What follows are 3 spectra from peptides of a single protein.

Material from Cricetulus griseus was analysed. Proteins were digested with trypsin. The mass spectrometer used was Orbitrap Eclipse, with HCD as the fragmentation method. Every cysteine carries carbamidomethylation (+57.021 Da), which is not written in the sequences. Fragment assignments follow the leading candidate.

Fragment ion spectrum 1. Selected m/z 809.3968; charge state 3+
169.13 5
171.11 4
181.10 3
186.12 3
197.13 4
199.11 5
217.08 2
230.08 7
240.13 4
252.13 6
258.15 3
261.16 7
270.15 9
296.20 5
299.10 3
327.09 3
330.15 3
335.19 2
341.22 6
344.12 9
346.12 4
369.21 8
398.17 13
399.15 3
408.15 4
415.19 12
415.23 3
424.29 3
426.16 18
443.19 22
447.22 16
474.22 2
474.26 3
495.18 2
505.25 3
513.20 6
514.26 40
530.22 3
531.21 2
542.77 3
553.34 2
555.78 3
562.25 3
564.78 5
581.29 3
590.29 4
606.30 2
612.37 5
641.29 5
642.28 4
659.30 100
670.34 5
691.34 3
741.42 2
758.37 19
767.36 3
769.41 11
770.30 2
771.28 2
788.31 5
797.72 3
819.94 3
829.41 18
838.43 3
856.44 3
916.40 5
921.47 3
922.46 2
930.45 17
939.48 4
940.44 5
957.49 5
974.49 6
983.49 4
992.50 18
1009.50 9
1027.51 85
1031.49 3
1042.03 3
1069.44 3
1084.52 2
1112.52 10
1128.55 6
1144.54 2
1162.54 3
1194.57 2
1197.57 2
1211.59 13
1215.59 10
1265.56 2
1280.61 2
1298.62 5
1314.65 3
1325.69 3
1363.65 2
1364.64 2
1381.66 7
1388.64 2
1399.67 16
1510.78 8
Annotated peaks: 261.16 = y2; 447.22 = y4; 562.25 = y5; 659.30 = y6; 330.15 = y6^2; 758.37 = y7; 829.41 = y8; 930.45 = y9; 1027.51 = y10; 514.26 = y10^2; 1128.55 = y11; 564.78 = y11^2; 1215.59 = y12; 1314.65 = y13; 1510.78 = y15; 819.94 = y16^2; 992.50 = y19^2; 1042.03 = y20^2; 230.08 = b3; 344.12 = b4; 443.19 = b5; 530.22 = b6; 788.31 = b8; 916.40 = b9; 1112.52 = b11; 1211.59 = b12; 606.30 = b12^2; 1298.62 = b13; 1399.67 = b14; 641.29 = y6-H2O; 642.28 = y6-NH3; 1009.50 = y10-H2O; 505.25 = y10-H2O^2; 555.78 = y11-H2O^2; 1197.57 = y12-H2O; 983.49 = y19-H2O^2; 327.09 = b4-NH3; 426.16 = b5-NH3; 513.20 = b6-NH3; 770.30 = b8-H2O; 771.28 = b8-NH3; 1194.57 = b12-NH3; 1280.61 = b13-H2O; 1381.66 = b14-H2O; 691.34 = b14-H2O^2; 415.19 = a5; 1084.52 = a11; 169.13 = internal PV-CO; 171.11 = internal AV; 181.10 = internal TP-H2O; 197.13 = internal PV; 199.11 = internal TP; 217.08 = internal SE; 240.13 = internal EK-H2O; 252.13 = internal PTA-H2O; 258.15 = internal EK; 270.15 = internal PTA; 296.20 = internal PVV; 346.12 = internal SEE; 369.21 = internal PTAV; 399.15 = internal PDGE; 424.29 = internal KPVV; 474.22 = internal SEEK
Sequence: GGDNVSEEKPVVSTPTAVPDGENK
Confidence: 99%
Alternatives: none close

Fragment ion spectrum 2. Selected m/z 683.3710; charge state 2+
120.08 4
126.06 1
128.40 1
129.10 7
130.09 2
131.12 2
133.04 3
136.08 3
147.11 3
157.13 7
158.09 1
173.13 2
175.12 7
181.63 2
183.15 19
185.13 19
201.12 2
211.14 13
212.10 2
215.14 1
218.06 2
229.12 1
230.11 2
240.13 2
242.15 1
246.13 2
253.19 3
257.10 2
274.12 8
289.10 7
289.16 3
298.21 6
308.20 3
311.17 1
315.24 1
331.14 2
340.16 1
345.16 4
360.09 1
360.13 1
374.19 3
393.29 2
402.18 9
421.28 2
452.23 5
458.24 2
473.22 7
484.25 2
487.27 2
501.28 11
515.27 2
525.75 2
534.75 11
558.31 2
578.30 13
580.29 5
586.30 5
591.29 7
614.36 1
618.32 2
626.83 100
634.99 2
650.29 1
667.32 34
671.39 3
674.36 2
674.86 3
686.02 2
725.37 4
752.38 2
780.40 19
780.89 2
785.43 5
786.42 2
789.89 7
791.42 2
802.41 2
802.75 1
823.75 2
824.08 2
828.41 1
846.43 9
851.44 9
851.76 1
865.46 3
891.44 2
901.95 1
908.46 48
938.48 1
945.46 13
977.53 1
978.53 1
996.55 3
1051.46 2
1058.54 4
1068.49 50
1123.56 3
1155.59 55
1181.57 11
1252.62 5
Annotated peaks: 175.12 = y1; 501.28 = y4; 614.36 = y5; 671.39 = y6; 785.43 = y7; 945.46 = y8; 1058.54 = y9; 1155.59 = y10; 578.30 = y10^2; 626.83 = y11^2; 211.14 = b2; 308.20 = b3; 421.28 = b4; 752.38 = b7; 865.46 = b8; 158.09 = y1-NH3; 484.25 = y4-NH3; 618.32 = y11-NH3^2; 183.15 = a2; 393.29 = a4; 674.36 = prec-H2O^2; 674.86 = prec-NH3^2; 133.04 = imm. C(cam)
Sequence: LPPICNGLPTQR
Confidence: 99%
Alternatives: none close

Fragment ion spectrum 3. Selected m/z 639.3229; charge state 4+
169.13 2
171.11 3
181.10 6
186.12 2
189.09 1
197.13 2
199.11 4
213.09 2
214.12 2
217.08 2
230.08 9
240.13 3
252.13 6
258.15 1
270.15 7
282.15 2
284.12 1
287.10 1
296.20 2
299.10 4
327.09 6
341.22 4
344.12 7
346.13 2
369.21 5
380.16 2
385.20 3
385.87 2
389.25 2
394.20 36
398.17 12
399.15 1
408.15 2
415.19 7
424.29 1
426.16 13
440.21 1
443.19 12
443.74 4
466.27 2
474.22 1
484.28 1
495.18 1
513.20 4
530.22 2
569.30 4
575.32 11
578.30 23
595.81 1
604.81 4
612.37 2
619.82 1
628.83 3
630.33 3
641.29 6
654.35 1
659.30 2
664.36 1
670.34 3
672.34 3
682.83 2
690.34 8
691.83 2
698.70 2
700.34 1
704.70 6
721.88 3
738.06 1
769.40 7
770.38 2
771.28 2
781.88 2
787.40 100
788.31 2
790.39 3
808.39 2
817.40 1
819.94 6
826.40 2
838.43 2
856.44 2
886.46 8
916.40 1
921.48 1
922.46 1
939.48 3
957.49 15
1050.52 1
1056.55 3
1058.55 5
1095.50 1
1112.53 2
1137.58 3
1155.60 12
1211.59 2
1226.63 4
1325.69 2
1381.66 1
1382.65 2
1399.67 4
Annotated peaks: 389.25 = y3; 575.32 = y5; 690.34 = y6; 787.40 = y7; 394.20 = y7^2; 886.46 = y8; 443.74 = y8^2; 957.49 = y9; 1058.55 = y10; 1155.60 = y11; 578.30 = y11^2; 385.87 = y11^3; 628.83 = y12^2; 672.34 = y13^2; 721.88 = y14^2; 819.94 = y16^2; 1056.55 = y20^2; 704.70 = y20^3; 230.08 = b3; 344.12 = b4; 443.19 = b5; 530.22 = b6; 788.31 = b8; 916.40 = b9; 1112.53 = b11; 1211.59 = b12; 1399.67 = b14; 700.34 = b14^2; 385.20 = y7-H2O^2; 939.48 = y9-H2O; 1137.58 = y11-H2O; 569.30 = y11-H2O^2; 619.82 = y12-H2O^2; 327.09 = b4-NH3; 426.16 = b5-NH3; 513.20 = b6-NH3; 771.28 = b8-NH3; 1095.50 = b11-NH3; 1381.66 = b14-H2O; 1382.65 = b14-NH3; 691.83 = b14-NH3^2; 790.39 = b16-H2O^2; 826.40 = b17-NH3^2; 415.19 = a5; 169.13 = internal PV-CO; 171.11 = internal AV; 181.10 = internal TP-H2O; 186.12 = internal NV-CO; 189.09 = internal ST; 197.13 = internal PV; 199.11 = internal TP; 213.09 = internal PD; 214.12 = internal NV; 217.08 = internal SE; 240.13 = internal EK-H2O; 252.13 = internal PTA-H2O; 258.15 = internal EK; 270.15 = internal PTA; 287.10 = internal GDN; 296.20 = internal PVV; 346.13 = internal SEE; 369.21 = internal PTAV; 399.15 = internal PDGE; 424.29 = internal KPVV; 466.27 = internal PTAVP; 474.22 = internal SEEK; 484.28 = internal PVVST; 641.29 = internal PDGENK
Sequence: GGDNVSEEKPVVSTPTAVPDGENKK
Confidence: 99%
Alternatives: none close

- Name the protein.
  Thioredoxin-related transmembrane protein 2 (Tmx2, G3HRH4).

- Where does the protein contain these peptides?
  LPPICNGLPTQR (42-53), GGDNVSEEKPVVSTPTAVPDGENK (270-293), GGDNVSEEKPVVSTPTAVPDGENKK (270-294).

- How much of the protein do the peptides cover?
  Coverage: 37 of 296 residues, 12%.